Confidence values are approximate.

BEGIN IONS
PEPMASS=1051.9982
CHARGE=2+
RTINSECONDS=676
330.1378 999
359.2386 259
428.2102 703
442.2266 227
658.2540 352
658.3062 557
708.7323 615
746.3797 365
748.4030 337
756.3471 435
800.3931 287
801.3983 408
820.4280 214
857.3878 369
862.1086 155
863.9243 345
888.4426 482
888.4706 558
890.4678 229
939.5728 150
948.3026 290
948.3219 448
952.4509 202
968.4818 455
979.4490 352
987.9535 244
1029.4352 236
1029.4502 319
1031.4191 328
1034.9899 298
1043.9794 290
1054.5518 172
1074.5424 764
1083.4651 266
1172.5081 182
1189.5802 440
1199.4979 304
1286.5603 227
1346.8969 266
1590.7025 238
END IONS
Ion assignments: 359.2386 y3 +LAR, 746.3797 y6 +SYH, 888.4706 y8 +AA, 1074.5424 y9 +W, 1189.5802 y10 +D, 1590.7025 y14, 952.4509 y17^2 +EIA, 987.9535 y18^2 +A, 442.2266 b4, 756.3471 b7 +ANE, 857.3878 b8 +T, 1029.4502 b10 +GD, 1286.5603 b12 +WA, 800.3931 y7-NH3, 979.4490 y18-NH3^2, 428.2102 EIAN internal
Leading candidate: [Carbamidomethyl]-AAEIANETGDWAASYHLAR
Est. probability: 65%
Observed mass: 2101.982 Da

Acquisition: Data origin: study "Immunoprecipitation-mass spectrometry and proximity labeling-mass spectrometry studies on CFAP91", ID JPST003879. Sample source (organism): Mus musculus. The peptides come from proteins digested with trypsin.